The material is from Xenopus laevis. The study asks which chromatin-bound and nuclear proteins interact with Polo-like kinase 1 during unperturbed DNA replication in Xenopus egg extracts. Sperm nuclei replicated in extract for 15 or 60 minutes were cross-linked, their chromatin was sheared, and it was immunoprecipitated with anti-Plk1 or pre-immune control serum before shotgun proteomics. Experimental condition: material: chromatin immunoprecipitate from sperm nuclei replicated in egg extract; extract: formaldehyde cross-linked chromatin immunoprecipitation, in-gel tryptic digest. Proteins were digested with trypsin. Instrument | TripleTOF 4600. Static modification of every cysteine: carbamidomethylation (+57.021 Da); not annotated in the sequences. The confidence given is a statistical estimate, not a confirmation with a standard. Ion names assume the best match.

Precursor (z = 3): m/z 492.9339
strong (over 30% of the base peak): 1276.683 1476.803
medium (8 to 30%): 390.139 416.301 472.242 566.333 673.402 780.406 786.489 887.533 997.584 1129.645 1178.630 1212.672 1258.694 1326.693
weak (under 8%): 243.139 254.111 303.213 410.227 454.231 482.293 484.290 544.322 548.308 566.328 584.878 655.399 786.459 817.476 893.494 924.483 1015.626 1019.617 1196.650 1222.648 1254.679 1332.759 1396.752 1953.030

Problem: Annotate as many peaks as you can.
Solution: 303.213: y2 +KR; 416.301: y3 +I; 673.402: y5 +EQ; 786.489: y6 +L; 887.533: y7 +T; 1129.645: y9 +NQ; 1276.683: y10 +M(+15.99); 655.399: y5-18; 997.584: y8-18; 1212.672: y10-64; 1476.803: p; 472.242: int(QTLE)

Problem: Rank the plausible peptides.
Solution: SIM(+15.99)NQTLEQIKR
Estimated confidence: almost certain, 99%
Runners-up: n/a

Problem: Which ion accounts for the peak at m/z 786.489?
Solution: At m/z 786.489: y6, corresponding to the last 6 residues (LEQIKR), charge 1+.

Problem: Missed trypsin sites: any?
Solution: Yes; the enzyme missed 1, after K11.